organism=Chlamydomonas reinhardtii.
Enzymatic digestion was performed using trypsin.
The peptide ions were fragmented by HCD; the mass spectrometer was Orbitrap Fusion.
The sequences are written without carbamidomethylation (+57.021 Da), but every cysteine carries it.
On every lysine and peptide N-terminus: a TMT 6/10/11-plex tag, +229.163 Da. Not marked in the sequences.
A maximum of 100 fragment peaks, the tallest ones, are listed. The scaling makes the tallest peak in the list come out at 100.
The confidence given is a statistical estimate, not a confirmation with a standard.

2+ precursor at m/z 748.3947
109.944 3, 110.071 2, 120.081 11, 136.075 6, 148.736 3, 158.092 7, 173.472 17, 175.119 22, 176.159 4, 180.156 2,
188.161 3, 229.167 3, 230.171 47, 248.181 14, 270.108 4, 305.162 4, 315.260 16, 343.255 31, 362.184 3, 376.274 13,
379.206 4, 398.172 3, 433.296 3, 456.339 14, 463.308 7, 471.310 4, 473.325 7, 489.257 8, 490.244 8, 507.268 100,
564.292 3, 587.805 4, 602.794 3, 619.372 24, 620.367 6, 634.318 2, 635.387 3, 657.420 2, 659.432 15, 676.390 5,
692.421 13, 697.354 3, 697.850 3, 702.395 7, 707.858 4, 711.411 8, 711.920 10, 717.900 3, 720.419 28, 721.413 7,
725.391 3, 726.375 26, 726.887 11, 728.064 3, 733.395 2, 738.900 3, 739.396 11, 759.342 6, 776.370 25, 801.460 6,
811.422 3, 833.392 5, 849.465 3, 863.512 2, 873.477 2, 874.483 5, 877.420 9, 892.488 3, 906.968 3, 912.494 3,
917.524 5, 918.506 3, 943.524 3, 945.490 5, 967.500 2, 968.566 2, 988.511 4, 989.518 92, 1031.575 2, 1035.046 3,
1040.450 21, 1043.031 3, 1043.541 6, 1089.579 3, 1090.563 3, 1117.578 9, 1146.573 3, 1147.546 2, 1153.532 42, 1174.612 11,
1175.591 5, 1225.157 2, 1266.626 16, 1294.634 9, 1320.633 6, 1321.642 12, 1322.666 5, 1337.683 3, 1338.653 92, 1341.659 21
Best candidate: LLM(diox)TPGDQGFR, 90%
Molecular formula: C62[13C]4H107N16[15N]O20S
Monoisotopic mass: 1494.7704 Da
Error: +3.0 ppm
Share of listed intensity explained: 53%
Bonds covered: 7 of 10
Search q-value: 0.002
Protein: 40S ribosomal protein S6 (CHLRE_09g400650v5, A8J1G8)
Protein positions: 75-85
Taxon: Chlamydomonas reinhardtii
Residues the ladder does not order: P5-D7, G9-F10
Ion assignments: 175.119 -> y1, 379.206 -> y3, 507.268 -> y4, 776.370 -> y7, 877.420 -> y8, 1040.450 -> y9, 1153.532 -> y10, 343.255 -> b1, 456.339 -> b2, 619.372 -> b3, 720.419 -> b4, 989.518 -> b7, 1117.578 -> b8, 158.092 -> y1-17, 305.162 -> y2-17, 362.184 -> y3-17, 489.257 -> y4-18, 490.244 -> y4-17, 759.342 -> y7-17, 315.260 -> a1, 692.421 -> a4, 1089.579 -> a8, 739.396 -> precursor-18(2+), 270.108 -> int. PGD, 120.081 -> imm. F, 230.171 -> tag ion